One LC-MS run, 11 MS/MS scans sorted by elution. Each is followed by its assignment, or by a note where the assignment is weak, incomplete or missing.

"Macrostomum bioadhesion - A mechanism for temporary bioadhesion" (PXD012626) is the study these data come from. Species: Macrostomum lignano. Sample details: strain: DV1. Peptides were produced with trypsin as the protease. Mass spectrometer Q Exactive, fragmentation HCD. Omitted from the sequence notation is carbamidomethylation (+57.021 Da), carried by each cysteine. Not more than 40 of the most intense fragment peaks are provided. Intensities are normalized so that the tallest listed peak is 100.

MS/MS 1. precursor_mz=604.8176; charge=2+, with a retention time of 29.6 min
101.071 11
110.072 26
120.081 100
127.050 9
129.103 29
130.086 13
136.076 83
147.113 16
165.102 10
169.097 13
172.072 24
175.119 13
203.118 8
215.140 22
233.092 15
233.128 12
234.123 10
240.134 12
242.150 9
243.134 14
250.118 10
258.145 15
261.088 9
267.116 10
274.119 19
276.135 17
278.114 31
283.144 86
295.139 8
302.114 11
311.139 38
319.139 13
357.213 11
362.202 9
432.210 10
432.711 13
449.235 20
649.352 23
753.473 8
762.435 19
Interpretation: GNFQLTVSSQK 99%
Modifications: none | Calculated mass: 1207.6197 Da | Precursor error: +0.8 ppm
Fragment assignments: 101.07 is imm Q; 120.08 is imm F; 129.10 is y1-H2O; 130.09 is y1-NH3; 147.11 is y1; 172.07 is b2; 258.15 is y2-NH3; 302.11 is b3-NH3; 319.14 is b3; 362.20 is y3; 432.21 is y4-NH3; 449.24 is y4; 649.35 is y6; 762.44 is y7

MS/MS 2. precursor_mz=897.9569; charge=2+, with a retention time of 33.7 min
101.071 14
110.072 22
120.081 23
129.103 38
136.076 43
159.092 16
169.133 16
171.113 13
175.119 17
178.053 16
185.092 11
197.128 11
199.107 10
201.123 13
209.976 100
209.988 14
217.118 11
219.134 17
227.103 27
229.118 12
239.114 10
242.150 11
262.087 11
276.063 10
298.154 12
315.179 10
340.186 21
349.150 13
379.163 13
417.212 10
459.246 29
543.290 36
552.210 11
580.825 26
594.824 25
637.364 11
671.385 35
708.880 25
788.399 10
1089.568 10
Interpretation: TGRLDKPYTGVIDCTV 90%
Modifications: only the fixed ones | Calculated mass: 1793.8982 Da | Precursor error: +0.6 ppm | Species: Macrostomum lignano
Fragment assignments: 136.08 is imm Y; 201.12 is y2-H2O; 219.13 is y2; 298.15 is b3-NH3; 315.18 is b3; 379.16 is y3; 543.29 is b5; 594.82 is b11 2+; 671.39 is b6; 708.88 is b13 2+; 1089.57 is b10

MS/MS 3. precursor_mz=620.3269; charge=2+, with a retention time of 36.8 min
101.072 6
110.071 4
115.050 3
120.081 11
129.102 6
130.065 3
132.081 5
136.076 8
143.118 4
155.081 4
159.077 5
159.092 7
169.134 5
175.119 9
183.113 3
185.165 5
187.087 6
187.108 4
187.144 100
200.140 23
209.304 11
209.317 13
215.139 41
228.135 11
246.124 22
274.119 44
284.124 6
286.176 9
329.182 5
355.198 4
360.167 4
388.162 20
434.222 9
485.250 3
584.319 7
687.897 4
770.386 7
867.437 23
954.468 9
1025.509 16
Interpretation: TLASPGEVFYR 90%
Modifications: none | Calculated mass: 1238.6295 Da | Precursor error: +7.8 ppm
Fragment assignments: 120.08 is imm F; 136.08 is imm Y; 155.08 is int. PG; 159.08 is int. AS; 175.12 is y1; 187.14 is a2; 215.14 is b2; 284.12 is int. PGE; 286.18 is b3; 355.20 is b4-H2O; 434.22 is y7 2+; 485.25 is y3; 584.32 is y4; 770.39 is y6; 867.44 is y7; 954.47 is y8; 1025.51 is y9

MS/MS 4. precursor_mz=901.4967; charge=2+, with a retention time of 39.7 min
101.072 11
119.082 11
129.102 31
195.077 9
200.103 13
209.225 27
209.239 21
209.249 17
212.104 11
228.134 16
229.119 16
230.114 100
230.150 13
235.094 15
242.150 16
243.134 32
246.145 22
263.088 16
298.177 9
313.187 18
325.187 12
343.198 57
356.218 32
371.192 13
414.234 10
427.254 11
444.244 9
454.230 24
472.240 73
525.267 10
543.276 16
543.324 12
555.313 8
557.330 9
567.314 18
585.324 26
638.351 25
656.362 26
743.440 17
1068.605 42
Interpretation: MMLGATKPIDSLPGTIR at M+1 70%; other 30%
Fragment assignments: 235.09 is a2; 263.09 is b2; 543.32 is y5; 743.44 is y7; 1068.61 is y10

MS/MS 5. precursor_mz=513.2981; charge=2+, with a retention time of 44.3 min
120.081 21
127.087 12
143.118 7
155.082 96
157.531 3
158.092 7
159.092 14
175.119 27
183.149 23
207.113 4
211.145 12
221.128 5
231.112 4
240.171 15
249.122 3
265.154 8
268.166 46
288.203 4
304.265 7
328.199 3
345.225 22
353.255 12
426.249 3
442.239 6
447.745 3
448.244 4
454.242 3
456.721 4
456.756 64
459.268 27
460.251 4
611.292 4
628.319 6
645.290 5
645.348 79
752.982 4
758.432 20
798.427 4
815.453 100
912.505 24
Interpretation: LPGIWNGLR 99%
Modifications: none | Calculated mass: 1024.5818 Da | Precursor error: -0.1 ppm
Fragment assignments: 127.09 is int. PG-CO; 155.08 is int. PG; 158.09 is y1-NH3; 159.09 is imm W; 175.12 is y1; 183.15 is a2; 211.15 is b2; 240.17 is a3; 268.17 is b3; 288.20 is y2; 328.20 is y3-NH3; 345.23 is y3; 442.24 is y4-NH3; 448.24 is y8-NH3 2+; 454.24 is int. PGIW; 456.76 is y8 2+; 459.27 is y4; 628.32 is y5-NH3; 645.35 is y5; 758.43 is y6; 798.43 is y7-NH3; 815.45 is y7; 912.51 is y8

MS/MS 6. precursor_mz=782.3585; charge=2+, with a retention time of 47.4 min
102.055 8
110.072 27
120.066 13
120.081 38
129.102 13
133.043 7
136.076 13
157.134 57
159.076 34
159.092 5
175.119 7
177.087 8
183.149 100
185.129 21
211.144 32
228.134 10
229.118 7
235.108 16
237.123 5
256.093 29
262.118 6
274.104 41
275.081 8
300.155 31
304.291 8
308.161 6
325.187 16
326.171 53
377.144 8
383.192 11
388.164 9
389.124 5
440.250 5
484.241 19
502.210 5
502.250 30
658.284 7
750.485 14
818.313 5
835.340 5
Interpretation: AIDFNNCLNPIDGT 90%
Modifications: only the fixed ones | Calculated mass: 1562.7035 Da | Precursor error: -0.7 ppm
Fragment assignments: 102.06 is y1-H2O; 120.07 is y1; 120.08 is imm F; 133.04 is imm C(cam); 157.13 is a2; 159.08 is y2-H2O; 177.09 is y2; 183.15 is int. PI-CO; 185.13 is b2; 211.14 is int. PI; 228.13 is int. LN; 229.12 is int. ID; 262.12 is int. FN; 274.10 is y3-H2O; 275.08 is int. NC; 300.16 is b3; 325.19 is int. LNP; 326.17 is int. PID; 377.14 is int. DFN; 383.19 is int. PIDG; 388.16 is int. NCL; 389.12 is int. NNC; 484.24 is y5-H2O; 502.21 is int. NNCL; 502.25 is y5; 658.28 is b6-NH3; 818.31 is b7-NH3; 835.34 is b7

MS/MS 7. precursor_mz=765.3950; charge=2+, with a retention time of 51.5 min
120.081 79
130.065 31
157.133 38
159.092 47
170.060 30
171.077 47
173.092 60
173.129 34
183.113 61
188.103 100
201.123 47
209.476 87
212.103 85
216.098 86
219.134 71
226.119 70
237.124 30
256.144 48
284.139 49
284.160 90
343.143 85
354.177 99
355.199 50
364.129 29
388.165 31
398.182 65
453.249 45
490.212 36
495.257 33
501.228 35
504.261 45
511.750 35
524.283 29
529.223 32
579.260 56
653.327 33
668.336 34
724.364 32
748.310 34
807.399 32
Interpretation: NTPQQVAEATVTALS 60%; other 40%
Fragment assignments: 188.10 is a2; 201.12 is y2-H2O; 216.10 is b2; 219.13 is y2; 668.34 is b6

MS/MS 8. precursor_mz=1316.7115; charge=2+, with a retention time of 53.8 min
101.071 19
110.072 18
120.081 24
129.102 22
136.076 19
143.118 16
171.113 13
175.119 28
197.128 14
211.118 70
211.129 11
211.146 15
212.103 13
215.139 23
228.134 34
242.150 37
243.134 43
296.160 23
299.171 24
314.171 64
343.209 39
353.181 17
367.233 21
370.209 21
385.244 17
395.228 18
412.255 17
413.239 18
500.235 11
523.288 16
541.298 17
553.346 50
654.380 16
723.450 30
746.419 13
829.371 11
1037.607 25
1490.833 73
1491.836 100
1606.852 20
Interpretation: ELAVQLQMLDPNEIGKEGLPLPAR at M+1 55%; ELAVQLQMLDPN(+0.98)EIGKEGLPLPAR 35%
The extra dalton could be deamidation or an isotope peak.
Fragment assignments, taking the likeliest candidate: 101.07 is imm Q; 143.12 is int. AV-CO; 171.11 is int. AV; 175.12 is y1; 211.15 is int. LP; 212.10 is int. PN; 215.14 is a2; 228.13 is int. VQ; 242.15 is int. QL; 243.13 is b2; 296.16 is b3-H2O; 299.17 is int. AVQ; 314.17 is b3; 343.21 is y3; 370.21 is int. QLQ; 385.24 is a4; 395.23 is b4-H2O; 412.26 is int. LAVQ; 413.24 is b4; 523.29 is b5-H2O; 541.30 is b5; 553.35 is y5; 654.38 is b6; 723.45 is y7; 1037.61 is y10; 1490.83 is y14; 1491.84 is y14 13C

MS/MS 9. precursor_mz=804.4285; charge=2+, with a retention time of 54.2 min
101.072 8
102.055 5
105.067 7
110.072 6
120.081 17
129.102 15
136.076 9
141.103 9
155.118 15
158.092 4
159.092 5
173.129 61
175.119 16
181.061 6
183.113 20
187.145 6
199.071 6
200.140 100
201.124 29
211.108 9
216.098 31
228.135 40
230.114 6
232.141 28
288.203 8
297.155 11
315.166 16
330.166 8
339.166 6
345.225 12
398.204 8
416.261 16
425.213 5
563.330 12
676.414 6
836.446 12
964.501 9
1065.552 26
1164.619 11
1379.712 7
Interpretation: NISQVTQCLFALGR at M+1 90%
Modifications: only the fixed ones | Calculated mass: 1605.8297 Da
Fragment assignments: 101.07 is imm Q; 120.08 is imm F; 158.09 is y1-NH3; 173.13 is int. IS-CO; 175.12 is y1; 183.11 is int. IS-H2O; 200.14 is a2; 201.12 is int. IS; 211.11 is b2-NH3; 216.10 is int. SQ; 228.14 is b2; 230.11 is int. TQ; 232.14 is y2; 297.16 is b3-H2O; 315.17 is b3; 345.23 is y3; 416.26 is y4; 425.21 is b4-H2O; 563.33 is y5; 676.41 is y6; 836.45 is y7; 964.50 is y8; 1065.55 is y9; 1164.62 is y10; 1379.71 is y12

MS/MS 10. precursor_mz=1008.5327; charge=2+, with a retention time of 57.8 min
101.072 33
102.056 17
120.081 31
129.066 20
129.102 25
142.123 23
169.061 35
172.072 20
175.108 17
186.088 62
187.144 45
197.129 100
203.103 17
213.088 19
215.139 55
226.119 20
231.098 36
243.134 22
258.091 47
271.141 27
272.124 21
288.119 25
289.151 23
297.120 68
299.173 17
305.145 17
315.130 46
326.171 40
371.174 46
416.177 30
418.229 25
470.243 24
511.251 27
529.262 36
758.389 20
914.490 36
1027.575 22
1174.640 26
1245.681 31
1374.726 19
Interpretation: LTEGQLEAFLRPCIVNGV 99%
Modifications: only the fixed ones | Calculated mass: 2015.0510 Da | Precursor error: -0.1 ppm | Species: Macrostomum lignano
Fragment assignments: 101.07 is imm Q; 102.06 is imm E; 120.08 is imm F; 172.07 is int. NG; 175.11 is y2; 186.09 is int. GQ; 187.14 is a2; 197.13 is b2-H2O; 203.10 is int. TE-CO; 213.09 is int. TE-H2O; 215.14 is b2; 231.10 is int. TE; 243.13 is int. LE; 258.09 is int. PC; 271.14 is y3-H2O; 272.12 is y3-NH3; 288.12 is int. TEG; 289.15 is y3; 297.12 is int. EGQ-H2O; 299.17 is int. GQL; 315.13 is int. EGQ; 326.17 is b3-H2O; 371.17 is int. PCI; 416.18 is int. TEGQ; 470.24 is int. PCIV; 511.25 is b5-H2O; 529.26 is b5; 758.39 is y7; 914.49 is y8; 1027.58 is y9; 1174.64 is y10; 1245.68 is y11; 1374.73 is y12

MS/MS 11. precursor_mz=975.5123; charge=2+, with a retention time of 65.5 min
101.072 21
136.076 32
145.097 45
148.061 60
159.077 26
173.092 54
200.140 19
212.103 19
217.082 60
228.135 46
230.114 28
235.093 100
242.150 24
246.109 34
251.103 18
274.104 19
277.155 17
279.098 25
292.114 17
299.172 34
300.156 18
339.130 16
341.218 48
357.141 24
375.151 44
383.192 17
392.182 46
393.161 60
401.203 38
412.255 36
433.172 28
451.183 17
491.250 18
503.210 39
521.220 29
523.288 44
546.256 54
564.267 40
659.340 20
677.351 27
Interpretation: TAIDYLVQALNLLQTGSE at M+1 65%; TAIDYLVQALN(+0.98)LLQTGSE 25%; TAIDYLVQ(+0.98)ALNLLQTGSE 5%
The extra dalton could be deamidation or an isotope peak.
Fragment assignments, taking the likeliest candidate: 101.07 is imm Q; 136.08 is imm Y; 145.10 is a2; 148.06 is y1; 159.08 is int. TG; 173.09 is b2; 200.14 is int. VQ-CO; 212.10 is int. QT-H2O; 217.08 is y2-H2O; 228.14 is int. VQ; 230.11 is int. QT; 235.09 is y2; 242.15 is int. LQ; 246.11 is int. TGS; 251.10 is int. DY-CO; 274.10 is y3-H2O; 277.16 is int. YL; 279.10 is int. DY; 292.11 is y3; 299.17 is int. VQA; 300.16 is int. AID; 341.22 is int. LVQ; 375.15 is y4-H2O; 383.19 is b4-H2O; 392.18 is int. IDY; 393.16 is y4; 401.20 is b4; 412.26 is int. LVQA; 491.25 is int. DYLV; 503.21 is y5-H2O; 521.22 is y5; 546.26 is b5-H2O; 564.27 is b5; 659.34 is b6-H2O; 677.35 is b6